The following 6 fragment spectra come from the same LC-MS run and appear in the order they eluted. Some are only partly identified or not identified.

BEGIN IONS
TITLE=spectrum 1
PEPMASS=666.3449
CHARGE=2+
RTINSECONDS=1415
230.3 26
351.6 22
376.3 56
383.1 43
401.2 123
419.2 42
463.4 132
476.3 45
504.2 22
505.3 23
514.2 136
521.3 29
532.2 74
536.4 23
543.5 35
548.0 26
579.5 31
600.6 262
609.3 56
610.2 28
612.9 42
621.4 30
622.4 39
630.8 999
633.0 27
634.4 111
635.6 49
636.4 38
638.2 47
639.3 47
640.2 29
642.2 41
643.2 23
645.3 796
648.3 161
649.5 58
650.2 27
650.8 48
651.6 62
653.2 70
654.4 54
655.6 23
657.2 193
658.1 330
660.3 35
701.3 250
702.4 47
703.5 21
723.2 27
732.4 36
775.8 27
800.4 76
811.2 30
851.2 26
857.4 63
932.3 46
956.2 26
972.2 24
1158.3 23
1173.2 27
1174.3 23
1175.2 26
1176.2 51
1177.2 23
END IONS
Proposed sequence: [Acetyl]-M[Oxidation]SVRYSSSK[TMT6plex]
Posterior probability: 25%
Annotation: y2 463.4 | b4-H2O 514.2 | b4 532.2 | precursor-H2O++ 657.2 | y5 800.4

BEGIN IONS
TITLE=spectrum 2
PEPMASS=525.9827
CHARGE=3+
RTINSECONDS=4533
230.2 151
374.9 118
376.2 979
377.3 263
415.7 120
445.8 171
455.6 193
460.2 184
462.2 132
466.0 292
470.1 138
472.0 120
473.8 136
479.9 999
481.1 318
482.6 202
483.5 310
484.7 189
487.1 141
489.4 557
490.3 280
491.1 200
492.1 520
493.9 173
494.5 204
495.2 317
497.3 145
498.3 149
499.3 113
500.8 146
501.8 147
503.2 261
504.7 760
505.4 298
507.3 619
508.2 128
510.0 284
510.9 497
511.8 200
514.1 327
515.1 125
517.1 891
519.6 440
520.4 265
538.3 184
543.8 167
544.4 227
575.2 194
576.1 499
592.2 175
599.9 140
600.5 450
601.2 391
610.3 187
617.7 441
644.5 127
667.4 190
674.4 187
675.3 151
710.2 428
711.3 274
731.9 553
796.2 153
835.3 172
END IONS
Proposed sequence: none found

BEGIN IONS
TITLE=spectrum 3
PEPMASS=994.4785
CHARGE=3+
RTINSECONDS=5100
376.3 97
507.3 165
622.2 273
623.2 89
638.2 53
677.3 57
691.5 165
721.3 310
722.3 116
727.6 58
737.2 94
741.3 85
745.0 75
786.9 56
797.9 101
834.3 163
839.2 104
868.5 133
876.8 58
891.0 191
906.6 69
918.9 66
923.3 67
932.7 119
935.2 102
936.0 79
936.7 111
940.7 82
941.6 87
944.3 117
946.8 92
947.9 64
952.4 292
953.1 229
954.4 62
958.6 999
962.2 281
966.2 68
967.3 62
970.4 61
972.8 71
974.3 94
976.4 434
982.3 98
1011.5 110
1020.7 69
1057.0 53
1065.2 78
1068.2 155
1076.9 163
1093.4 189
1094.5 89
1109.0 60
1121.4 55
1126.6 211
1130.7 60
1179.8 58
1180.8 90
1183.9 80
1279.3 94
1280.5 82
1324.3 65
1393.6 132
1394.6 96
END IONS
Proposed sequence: no reliable match

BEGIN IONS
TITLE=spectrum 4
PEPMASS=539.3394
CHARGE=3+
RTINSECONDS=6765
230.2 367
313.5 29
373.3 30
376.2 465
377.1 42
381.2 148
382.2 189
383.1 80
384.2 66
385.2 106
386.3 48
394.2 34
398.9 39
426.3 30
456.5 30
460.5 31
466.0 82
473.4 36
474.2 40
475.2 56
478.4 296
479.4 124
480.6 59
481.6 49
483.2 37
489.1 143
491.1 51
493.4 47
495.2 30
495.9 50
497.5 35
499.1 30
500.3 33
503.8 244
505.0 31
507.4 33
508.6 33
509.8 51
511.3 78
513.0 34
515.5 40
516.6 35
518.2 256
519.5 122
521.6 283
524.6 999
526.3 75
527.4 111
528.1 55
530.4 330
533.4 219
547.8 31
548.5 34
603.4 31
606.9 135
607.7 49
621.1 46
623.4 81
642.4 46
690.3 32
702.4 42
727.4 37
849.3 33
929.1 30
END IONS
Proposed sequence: unknown

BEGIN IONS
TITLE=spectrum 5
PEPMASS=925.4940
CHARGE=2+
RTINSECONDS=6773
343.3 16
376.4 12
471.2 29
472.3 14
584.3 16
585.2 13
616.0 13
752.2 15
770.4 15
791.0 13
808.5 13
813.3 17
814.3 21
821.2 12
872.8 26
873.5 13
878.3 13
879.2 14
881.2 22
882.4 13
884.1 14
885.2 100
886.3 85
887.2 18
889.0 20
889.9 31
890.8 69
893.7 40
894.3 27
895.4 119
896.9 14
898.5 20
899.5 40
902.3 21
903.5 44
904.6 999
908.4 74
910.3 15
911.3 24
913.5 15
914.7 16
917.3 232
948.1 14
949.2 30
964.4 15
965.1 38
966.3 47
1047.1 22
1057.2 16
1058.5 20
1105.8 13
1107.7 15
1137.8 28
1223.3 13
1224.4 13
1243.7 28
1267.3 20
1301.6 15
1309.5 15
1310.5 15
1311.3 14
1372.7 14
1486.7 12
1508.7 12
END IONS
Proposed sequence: unknown

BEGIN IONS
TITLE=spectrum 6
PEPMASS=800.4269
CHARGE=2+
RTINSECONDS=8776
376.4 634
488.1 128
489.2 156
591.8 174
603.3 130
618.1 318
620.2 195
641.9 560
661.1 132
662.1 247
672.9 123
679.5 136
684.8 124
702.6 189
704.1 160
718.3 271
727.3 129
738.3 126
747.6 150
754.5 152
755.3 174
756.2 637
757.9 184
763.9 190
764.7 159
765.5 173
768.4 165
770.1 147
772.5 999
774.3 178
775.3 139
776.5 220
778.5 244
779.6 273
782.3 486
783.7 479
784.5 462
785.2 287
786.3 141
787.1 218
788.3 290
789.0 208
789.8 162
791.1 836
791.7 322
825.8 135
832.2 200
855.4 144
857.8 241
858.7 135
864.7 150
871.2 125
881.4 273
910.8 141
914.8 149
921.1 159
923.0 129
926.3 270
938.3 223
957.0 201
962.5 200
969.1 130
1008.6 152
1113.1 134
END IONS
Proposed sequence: none found

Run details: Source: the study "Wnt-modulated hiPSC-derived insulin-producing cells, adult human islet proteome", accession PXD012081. Sample from Homo sapiens. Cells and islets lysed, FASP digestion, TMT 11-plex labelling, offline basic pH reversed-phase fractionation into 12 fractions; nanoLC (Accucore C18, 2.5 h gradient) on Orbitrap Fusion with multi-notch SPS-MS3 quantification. Recorded for this sample: run type: fraction series; material: hiPSC-derived pancreatic endocrine cells and adult pancreatic islets (mixed in TMT pool); extract: basic pH reversed-phase peptide fraction. Digest: trypsin. Fragment spectra were generated by CID and measured on Orbitrap Fusion. MS2 resolution: low (0.5 m/z tolerance).